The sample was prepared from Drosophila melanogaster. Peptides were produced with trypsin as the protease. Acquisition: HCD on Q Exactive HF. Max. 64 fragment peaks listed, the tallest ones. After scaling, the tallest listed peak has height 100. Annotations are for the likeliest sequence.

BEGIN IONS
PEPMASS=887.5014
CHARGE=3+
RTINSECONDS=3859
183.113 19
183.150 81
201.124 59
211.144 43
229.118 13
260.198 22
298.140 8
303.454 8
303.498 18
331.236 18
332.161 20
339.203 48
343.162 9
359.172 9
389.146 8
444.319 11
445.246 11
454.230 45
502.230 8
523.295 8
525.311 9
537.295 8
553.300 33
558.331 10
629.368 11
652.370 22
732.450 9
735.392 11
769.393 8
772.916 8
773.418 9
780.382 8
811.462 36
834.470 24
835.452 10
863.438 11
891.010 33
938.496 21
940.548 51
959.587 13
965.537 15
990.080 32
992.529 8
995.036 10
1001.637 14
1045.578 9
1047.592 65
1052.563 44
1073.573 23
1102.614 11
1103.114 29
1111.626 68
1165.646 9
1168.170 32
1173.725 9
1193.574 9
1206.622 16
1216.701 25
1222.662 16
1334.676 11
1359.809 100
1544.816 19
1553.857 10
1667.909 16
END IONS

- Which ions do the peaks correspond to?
  183.150 = internal-PL-CO | 201.124 = a2 | 211.144 = internal-PL | 229.118 = b2 | 260.198 = y2 | 331.236 = y3 | 332.161 = internal-PYA | 339.203 = internal-PLQ | 343.162 = internal-QDV | 359.172 = internal-PNF | 444.319 = y4 | 445.246 = internal-IPYA | 454.230 = internal-PLQD | 553.300 = internal-PLQDV | 558.331 = internal-PYALL | 629.368 = internal-PYALLA | 652.370 = internal-PLQDVV | 811.462 = y22+++ | 834.470 = y15++ | 863.438 = b8-NH3 | 891.010 = y16++ | 940.548 = y17++ | 990.080 = y18++ | 1001.637 = y9 | 1047.592 = y19++ | 1052.563 = b19++ | 1102.614 = y20-H2O++ | 1103.114 = y20-NH3++ | 1111.626 = y20++ | 1165.646 = b21++ | 1168.170 = y21++ | 1216.701 = y22++ | 1359.809 = y12 | 1667.909 = y15

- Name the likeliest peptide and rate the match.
  EVPLQDVVINGHPNFIPYALLALK
Assignment confidence: very strong, 99%